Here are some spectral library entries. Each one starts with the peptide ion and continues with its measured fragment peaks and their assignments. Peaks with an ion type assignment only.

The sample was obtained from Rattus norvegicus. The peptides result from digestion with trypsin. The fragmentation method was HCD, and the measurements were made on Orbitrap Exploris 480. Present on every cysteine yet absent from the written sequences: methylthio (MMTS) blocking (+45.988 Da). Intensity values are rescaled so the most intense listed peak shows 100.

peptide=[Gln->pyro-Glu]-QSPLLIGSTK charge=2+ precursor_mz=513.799
129.103 40 y1-H2O
130.086 20 y1-NH3
147.113 43 y1
248.160 14 y2
278.114 29 b3-H2O
296.124 79 b3
374.205 16 y4-H2O
381.213 42 a4
392.213 100 y4
409.207 83 b4
414.764 54 y8 2+
505.298 83 y5
522.294 23 b5
618.381 84 y6
731.469 25 y7
Confidence: 99%

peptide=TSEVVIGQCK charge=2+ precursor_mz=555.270
129.102 45 y1-H2O
147.113 20 y1
161.092 48 a2
171.076 34 b2-H2O
189.087 45 b2
296.110 17 y2
300.119 56 b3-H2O
316.152 9 int(SEV)
318.129 38 b3
399.185 8 b4-H2O
417.198 23 b4
481.189 65 y4
594.273 77 y5
693.341 100 y6
792.413 69 y7
921.453 48 y8
1008.485 15 y9
Confidence: 99%

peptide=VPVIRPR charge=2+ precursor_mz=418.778
112.087 5 imm(R-NH3)
169.134 9 a2
175.118 25 y1
197.129 9 b2
272.171 19 y2
360.728 18 y6-NH3 2+
369.242 100 y6 2+
524.330 5 y4-NH3
541.356 5 y4
623.400 4 y5-NH3
640.424 10 y5
720.451 4 y6-NH3
737.481 8 y6
Confidence: 95%

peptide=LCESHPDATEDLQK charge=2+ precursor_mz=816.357
110.071 25 imm(H)
129.102 21 y1-H2O
130.086 19 y1-NH3
147.113 30 y1
235.094 13 a2
257.162 9 y2-H2O
258.145 17 y2-NH3
275.172 21 y2
388.256 12 y3
503.290 13 y4
577.282 16 y10 2+
588.226 46 a5
598.218 18 b5-H2O
616.222 34 b5
620.793 12 y11 2+
622.737 8 b11 2+
629.246 9 int(PDATED)
759.826 13 y13 2+
804.411 12 y7
807.365 22 precursor-H2O 2+
807.855 20 precursor-NH3 2+
998.482 9 y9-H2O
999.468 8 y9-NH3
1016.490 100 y9
1153.540 9 y10
1244.451 25 b11
1357.555 20 b12
Confidence: 98%

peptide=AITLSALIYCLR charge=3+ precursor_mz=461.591
136.076 35 imm(Y)
157.134 64 a2
175.120 21 y1
185.129 18 b2
187.144 45 int(IT-CO)
215.139 14 int(IT)
288.201 13 y2
381.250 9 b4-H2O
437.201 41 y3
486.298 9 b5
539.315 12 b6-H2O
600.264 100 y4
713.347 39 y5
826.442 11 y6
897.466 13 y7
984.505 31 y8
Confidence: 99%

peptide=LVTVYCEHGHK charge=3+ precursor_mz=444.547
110.071 18 imm(H)
129.102 19 y1-H2O
130.086 11 y1-NH3
136.076 29 imm(Y)
147.113 19 y1
173.128 100 int(VT-CO)
183.113 7 int(VT-H2O)
185.165 86 a2
195.087 6 int(HG)
201.123 34 int(VT)
213.160 20 b2
266.162 4 y2-H2O
284.173 5 y2
341.193 9 y3
364.187 3 int(TVY)
451.178 6 y7-H2O 2+
460.180 21 y7 2+
478.253 12 y4
509.715 6 y8 2+
551.234 3 y9-H2O 2+
560.239 12 y9 2+
607.295 7 y5
738.284 4 y6-H2O
756.289 25 y6
901.348 10 y7-H2O
919.354 64 y7
1018.427 7 y8
Confidence: 99%